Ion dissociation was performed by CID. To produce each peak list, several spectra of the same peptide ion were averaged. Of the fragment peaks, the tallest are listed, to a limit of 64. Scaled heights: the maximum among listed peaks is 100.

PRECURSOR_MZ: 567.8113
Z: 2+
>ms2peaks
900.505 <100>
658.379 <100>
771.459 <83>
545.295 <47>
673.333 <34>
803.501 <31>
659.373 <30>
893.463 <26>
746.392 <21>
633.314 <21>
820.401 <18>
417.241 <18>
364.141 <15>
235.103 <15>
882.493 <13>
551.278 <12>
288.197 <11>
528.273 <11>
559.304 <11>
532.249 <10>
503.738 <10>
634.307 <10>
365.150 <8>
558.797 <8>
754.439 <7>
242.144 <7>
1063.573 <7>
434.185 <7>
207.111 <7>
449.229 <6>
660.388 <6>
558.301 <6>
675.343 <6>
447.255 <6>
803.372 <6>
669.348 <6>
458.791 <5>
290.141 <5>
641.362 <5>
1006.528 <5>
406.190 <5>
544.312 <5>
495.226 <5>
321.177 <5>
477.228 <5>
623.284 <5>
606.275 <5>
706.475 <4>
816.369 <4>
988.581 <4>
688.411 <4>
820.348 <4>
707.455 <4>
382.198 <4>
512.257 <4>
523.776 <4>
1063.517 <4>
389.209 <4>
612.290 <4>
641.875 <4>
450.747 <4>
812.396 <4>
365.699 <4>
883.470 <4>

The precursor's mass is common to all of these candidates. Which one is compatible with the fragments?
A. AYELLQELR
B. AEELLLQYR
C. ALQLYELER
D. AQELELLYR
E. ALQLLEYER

Select A (AYELLQELR).

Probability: 0.99
Fragment annotation: y2 = 288.197; y3 = 417.241; y4 = 545.295; y5 = 658.379; y6 = 771.459; y7 = 900.505; y7 2+ = 450.747; y8 = 1063.573; b2 = 235.103; b3 = 364.141; b4 = 477.228; y4-NH3 = 528.273; y5-NH3 = 641.362; y5-NH3 2+ = 321.177; y6-NH3 = 754.439; y7-H2O = 882.493; y7-NH3 = 883.470; y8-NH3 2+ = 523.776; a2 = 207.111; a4 = 449.229; precursor-H2O 2+ = 558.797; precursor-NH3 2+ = 559.304; int LQ = 242.144; int YEL = 406.190; b3 iso1 = 365.150; y5 iso1 = 659.373; y5 iso2 = 660.388